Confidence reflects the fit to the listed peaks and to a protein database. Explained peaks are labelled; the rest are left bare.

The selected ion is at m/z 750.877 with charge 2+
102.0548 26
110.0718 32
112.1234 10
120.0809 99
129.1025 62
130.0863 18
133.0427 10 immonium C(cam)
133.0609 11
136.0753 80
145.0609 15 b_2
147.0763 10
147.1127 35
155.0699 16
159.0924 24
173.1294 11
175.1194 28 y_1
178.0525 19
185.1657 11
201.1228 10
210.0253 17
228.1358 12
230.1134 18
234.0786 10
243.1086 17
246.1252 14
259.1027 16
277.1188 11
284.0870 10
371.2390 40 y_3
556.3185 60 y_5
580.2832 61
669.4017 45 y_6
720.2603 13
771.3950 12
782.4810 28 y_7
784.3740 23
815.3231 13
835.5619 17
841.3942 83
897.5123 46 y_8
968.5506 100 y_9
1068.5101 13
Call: GSDC[+57.0215]LADILGQPVR
Estimated probability: 99%
Molecular formula: C62H105N19O22S
Calculated mass: 1499.7402 Da
Matched intensity: 31%
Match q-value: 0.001

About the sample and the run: The digest was prepared with trypsin. Source instrument: Orbitrap Fusion. Peaks come from MaxQuant's processed lists, in which most multiply charged fragments are given as 1+.